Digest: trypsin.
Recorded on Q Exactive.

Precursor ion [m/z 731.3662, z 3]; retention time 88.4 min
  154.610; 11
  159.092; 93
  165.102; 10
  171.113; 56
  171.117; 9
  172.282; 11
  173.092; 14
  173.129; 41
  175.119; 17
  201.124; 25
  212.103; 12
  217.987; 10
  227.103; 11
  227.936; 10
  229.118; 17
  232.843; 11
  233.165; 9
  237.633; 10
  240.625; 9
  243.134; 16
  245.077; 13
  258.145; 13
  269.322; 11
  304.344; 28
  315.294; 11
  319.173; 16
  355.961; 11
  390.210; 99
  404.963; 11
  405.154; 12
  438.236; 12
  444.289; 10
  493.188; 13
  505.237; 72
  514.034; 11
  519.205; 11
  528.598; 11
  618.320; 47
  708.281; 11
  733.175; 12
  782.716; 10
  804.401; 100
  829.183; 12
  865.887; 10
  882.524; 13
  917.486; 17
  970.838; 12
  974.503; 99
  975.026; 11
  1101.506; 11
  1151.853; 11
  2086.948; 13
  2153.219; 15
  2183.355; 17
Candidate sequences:
1) VASEDSGLSTATVGLWIDAGSR - probable, 90%
Modified residues: none; Mass error: +0.5 ppm; Matched intensity: 63%
Ion assignments: 804.401 [y7], 390.210 [y4], 974.503 [y9], 159.092 [imm W], 505.237 [y5], 171.113 [b2], 618.320 [y6], 173.129 [internal LS-CO], 201.124 [internal LS], 229.118 [internal ID], 917.486 [y8], 175.119 [y1], 319.173 [y3], 173.092 [internal TA], 258.145 [b3], 245.077 [internal ED], 1101.506 [b12-H2O]